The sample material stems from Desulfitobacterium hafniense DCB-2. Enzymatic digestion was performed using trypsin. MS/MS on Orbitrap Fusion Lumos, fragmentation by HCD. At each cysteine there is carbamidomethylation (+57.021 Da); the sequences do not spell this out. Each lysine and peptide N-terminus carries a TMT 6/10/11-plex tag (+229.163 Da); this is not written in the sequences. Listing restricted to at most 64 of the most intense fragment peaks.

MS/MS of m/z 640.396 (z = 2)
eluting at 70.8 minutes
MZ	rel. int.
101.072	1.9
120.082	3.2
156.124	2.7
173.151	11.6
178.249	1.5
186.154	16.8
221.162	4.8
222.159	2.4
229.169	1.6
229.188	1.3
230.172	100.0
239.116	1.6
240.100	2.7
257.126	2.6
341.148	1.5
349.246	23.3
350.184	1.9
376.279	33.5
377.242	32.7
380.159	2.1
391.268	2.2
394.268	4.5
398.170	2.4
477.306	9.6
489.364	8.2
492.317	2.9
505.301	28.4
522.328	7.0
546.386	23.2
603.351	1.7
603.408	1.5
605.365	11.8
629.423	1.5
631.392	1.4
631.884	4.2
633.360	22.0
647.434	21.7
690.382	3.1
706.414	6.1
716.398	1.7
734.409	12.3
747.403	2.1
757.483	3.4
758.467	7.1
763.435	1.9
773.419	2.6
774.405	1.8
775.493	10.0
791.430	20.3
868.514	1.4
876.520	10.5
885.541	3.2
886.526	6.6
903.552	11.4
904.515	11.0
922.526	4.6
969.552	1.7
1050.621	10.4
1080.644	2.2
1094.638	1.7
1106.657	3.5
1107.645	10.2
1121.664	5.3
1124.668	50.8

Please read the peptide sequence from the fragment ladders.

At charge 2+, a precursor m/z of 640.396 gives a neutral mass of 1278.777 Da.

Starting from water plus a proton (19.018), the y series reads from the C-terminus:
y1 376.279: +357.261 = K(+229.16)
y2 489.364: +113.085 = L/I
y3 546.386: +57.022 = G
y4 647.434: +101.048 = T
y5 775.493: +128.059 = Q
y6 903.552: +128.059 = Q
Last y -> MH+ (whole peptide): 376.23 = F with the terminal +229.16

The b ladder begins at 1.007 (a proton) and is read from the N-terminus:
b1 377.242: +376.235 = F with the terminal +229.16
b2 505.301: +128.059 = Q
b3 633.360: +128.059 = Q
b4 734.409: +101.049 = T
b5 791.430: +57.021 = G
b6 904.515: +113.085 = L/I
From the final b ion to the whole peptide (MH+ minus water): 357.26 = K(+229.16)

The spectrum is assigned to FQQTGIK, calculated mass 1278.770 Da. The masses do not tell L from I, so that choice is not read from the ladders.

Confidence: almost certain, 99%
Annotated peaks: 101.072 = Imm-Q; 120.082 = Imm-F; 230.172 = tag ion; 257.126 = int. QQ; 349.246 = a1; 376.279 = y1; 377.242 = b1; 477.306 = a2; 489.364 = y2; 505.301 = b2; 546.386 = y3; 605.365 = a3; 629.423 = y4-H2O; 631.392 = p-H2O(2+); 631.884 = p-NH3(2+); 633.360 = b3; 647.434 = y4; 706.414 = a4; 716.398 = b4-H2O; 734.409 = b4; 757.483 = y5-H2O; 758.467 = y5-NH3; 763.435 = a5; 773.419 = b5-H2O; 774.405 = b5-NH3; 775.493 = y5; 791.430 = b5; 876.520 = a6; 885.541 = y6-H2O; 886.526 = y6-NH3; 903.552 = y6; 904.515 = b6